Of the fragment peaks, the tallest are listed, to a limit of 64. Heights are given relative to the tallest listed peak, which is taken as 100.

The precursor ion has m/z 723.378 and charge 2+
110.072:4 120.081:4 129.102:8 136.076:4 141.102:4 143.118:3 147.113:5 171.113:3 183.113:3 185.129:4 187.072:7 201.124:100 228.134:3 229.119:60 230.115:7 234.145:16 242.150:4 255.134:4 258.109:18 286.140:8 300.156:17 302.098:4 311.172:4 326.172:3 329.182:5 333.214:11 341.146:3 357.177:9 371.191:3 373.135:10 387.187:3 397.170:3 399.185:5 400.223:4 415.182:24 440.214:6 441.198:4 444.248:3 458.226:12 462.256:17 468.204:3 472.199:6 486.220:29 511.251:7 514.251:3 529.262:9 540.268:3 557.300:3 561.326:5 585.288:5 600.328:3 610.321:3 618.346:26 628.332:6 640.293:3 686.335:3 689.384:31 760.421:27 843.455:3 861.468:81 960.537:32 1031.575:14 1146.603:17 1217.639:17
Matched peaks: 147.11 = y1+ +K, 234.15 = y2+ +S, 333.21 = y3+ +V, 462.26 = y4+ +E, 561.33 = y5+ +V, 618.35 = y6+ +G, 689.38 = y7+ +A, 760.42 = y8+ +A, 861.47 = y9+ +T, 960.54 = y10+ +V, 1031.58 = y11+ +A, 1146.60 = y12+ +D, 1217.64 = y13+ +A, 229.12 = b2+ +DI, 300.16 = b3+ +A, 415.18 = b4+ +D, 486.22 = b5+ +A, 585.29 = b6+ +V, 686.34 = b7+ +T, 129.10 = y1-H2O+, 444.25 = y4-H2O+, 843.46 = y9-H2O+, 397.17 = b4-H2O+, 201.12 = a2+, 387.19 = a4+, 458.23 = a5+, 557.30 = a6+, 143.12 = int AV-CO, 171.11 = int AV, 185.13 = int IA, 187.07 = int AD, 228.13 = int AGV, 258.11 = int ADA, 286.14 = int DAV, 357.18 = int ADAV, 371.19 = int IADA
Leading candidate: DIADAVTAAGVEVSK
Estimated probability: 0.99
Competing matches: n/a
Molecular formula: C61H104N16O24
Matched intensity: 83%
Bond coverage: 13 of 14
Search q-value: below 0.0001
From protein: Large ribosomal subunit protein bL9 (rplI, Q7MYU9)
Position in protein: 98-112
Protein's organism: Photorhabdus laumondii
Residues whose order the peaks leave open: D1-I2

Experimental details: Species sampled: Photorhabdus laumondii. The proteins had been digested by trypsin. Measured on Q Exactive.